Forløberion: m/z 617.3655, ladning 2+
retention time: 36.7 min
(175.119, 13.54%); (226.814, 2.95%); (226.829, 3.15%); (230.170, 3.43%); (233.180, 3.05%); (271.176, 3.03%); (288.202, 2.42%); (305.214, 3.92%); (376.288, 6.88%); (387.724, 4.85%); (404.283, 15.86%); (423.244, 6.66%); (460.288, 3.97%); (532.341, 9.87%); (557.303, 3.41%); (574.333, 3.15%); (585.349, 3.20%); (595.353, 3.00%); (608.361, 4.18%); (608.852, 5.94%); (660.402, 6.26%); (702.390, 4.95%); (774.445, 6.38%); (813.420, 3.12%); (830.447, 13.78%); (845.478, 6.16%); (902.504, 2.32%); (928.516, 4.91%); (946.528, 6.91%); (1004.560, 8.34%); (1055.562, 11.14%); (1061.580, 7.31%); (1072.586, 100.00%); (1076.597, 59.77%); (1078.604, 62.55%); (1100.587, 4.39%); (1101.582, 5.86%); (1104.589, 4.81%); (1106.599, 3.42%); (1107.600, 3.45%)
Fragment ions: 175.119 [y1 +R]; 288.202 [y2 +L]; 460.288 [y4 +AT]; 574.333 [y5 +N]; 702.390 [y6 +Q]; 830.447 [y7 +Q]; 404.283 [b1 +[+304.2071]-V]; 532.341 [b2 +Q]; 660.402 [b3 +Q]; 774.445 [b4 +N]; 845.478 [b5 +A]; 946.528 [b6 +T]; 271.176 [y2-NH3]; 557.303 [y5-NH3]; 813.420 [y7-NH3]; 928.516 [b6-H2O]; 376.288 [a1]; 608.361 [precursor-H2O^2]; 608.852 [precursor-NH3^2]; 305.214 [intact tag]
First choice: [+304.2071]-VQQNATLR, probability 0.99
Modifications: a TMTpro tag on the N-terminus | Theoretical neutral mass: 1232.7162 Da | Intensity explained: 30% | Protein's organism: Bdellovibrio bacteriovorus | Residues whose order the peaks leave open: none

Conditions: The specimen is from Bdellovibrio bacteriovorus HD100. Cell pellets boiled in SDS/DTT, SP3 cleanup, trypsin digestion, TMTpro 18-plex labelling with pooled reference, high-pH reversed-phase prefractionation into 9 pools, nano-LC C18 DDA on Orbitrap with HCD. The sample: strain: HD100 and K-12 MG1655; material: cell pellet; genotype: wild type; medium: Ca/HEPES buffer. Protease used: trypsin. MS used: Orbitrap Fusion Lumos.